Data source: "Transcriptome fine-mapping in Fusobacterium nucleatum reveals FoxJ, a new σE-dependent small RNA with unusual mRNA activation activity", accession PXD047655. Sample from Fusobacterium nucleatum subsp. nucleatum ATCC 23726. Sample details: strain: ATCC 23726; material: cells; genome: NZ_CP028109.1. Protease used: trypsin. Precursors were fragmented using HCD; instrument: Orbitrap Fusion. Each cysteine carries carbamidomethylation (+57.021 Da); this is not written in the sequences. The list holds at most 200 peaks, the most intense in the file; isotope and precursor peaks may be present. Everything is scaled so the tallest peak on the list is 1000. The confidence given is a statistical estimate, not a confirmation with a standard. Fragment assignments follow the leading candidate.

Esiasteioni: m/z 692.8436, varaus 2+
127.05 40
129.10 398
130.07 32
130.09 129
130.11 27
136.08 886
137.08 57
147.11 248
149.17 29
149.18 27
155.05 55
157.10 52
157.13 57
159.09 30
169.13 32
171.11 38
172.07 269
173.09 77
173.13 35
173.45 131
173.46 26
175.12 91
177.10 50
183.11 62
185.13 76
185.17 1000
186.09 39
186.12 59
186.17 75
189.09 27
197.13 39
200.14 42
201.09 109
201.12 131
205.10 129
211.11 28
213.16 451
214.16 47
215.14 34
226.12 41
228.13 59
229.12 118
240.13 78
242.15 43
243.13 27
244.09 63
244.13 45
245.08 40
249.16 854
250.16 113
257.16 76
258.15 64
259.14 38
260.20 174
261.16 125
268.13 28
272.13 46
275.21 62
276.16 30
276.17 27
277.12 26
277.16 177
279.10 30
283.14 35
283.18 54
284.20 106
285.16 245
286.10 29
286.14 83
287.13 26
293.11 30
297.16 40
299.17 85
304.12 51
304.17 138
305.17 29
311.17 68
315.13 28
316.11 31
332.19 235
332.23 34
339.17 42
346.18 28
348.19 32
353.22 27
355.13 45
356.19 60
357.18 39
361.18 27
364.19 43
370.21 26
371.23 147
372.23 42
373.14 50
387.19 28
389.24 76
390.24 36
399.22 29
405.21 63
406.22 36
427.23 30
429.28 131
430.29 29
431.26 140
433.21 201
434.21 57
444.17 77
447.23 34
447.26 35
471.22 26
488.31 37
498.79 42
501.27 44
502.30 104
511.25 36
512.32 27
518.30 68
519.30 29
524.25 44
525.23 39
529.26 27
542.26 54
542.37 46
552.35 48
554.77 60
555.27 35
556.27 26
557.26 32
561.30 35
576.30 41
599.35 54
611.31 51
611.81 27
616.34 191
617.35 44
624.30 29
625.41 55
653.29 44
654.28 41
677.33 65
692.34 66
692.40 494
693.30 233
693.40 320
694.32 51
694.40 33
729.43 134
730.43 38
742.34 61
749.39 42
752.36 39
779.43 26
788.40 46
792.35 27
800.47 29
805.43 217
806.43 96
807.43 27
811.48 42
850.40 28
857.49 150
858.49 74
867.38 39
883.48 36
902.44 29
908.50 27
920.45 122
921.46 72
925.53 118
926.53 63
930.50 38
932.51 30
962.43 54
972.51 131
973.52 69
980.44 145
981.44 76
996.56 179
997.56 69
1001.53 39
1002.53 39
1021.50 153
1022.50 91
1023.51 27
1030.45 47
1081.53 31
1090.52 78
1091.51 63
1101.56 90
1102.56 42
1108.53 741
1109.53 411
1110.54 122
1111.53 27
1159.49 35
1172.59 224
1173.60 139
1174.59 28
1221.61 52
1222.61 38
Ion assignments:
- y1+ +K, 147.11
- y2+ +E, 276.16
- y4+ +RE, 561.30
- y6+ +LM, 805.43
- y7+ +D, 920.45
- y8+ +T, 1021.50
- y8++, 511.25
- y9+ +S, 1108.53
- y9++, 554.77
- y10+ +L, 1221.61
- y10++, 611.31
- b2+ +YL, 277.16
- b3+ +S, 364.19
- y1-H2O+, 129.10
- y1-NH3+, 130.09
- y2-H2O+, 258.15
- y3-H2O+, 387.19
- y6-NH3+, 788.40
- y7-H2O+, 902.44
- y9-H2O+, 1090.52
- b2-H2O+, 259.14
- b3-H2O+, 346.18
- b4-H2O+, 447.23
- a2+, 249.16
- internal-STD-H2O, 286.10
- internal-STD, 304.12
- Y immonium, 136.08
- y1-H2O+ isotope, 130.11
- Y immonium isotope, 137.08
- a2+ isotope, 250.16
- y9++ isotope, 555.27
- y10++ isotope, 611.81
- y6+ isotope, 806.43
- y6+ 2nd isotope, 807.43
- y7+ isotope, 921.46
- y8+ isotope, 1022.50
- y8+ 2nd isotope, 1023.51
- y9+ isotope, 1109.53
- y9+ 2nd isotope, 1110.54
- y9+ 3rd isotope, 1111.53
- y10+ isotope, 1222.61
Match: YLSTDLMREEK
How sure: 0.99
Alternative assignments: none
Modified residues: none; Formula: C59H97N15O21S; Precursor error: +1.6 ppm; Bond coverage: 8 of 10; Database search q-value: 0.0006; Residues the ladder does not order: L6-M7, R8-E9
Likely also present: VIAEDGAINAVANK, charge 2, m/z 692.88; its peaks: b2+ 213.16, y2+ 261.16, b3+ 284.20, y3+ 332.19, y4+ 431.26, y5+ 502.30, y6+ 616.34, y7+ 729.43, y8+ 800.47, y9+ 857.49, y10+ 972.51, y11+ 1101.56, y12+ 1172.59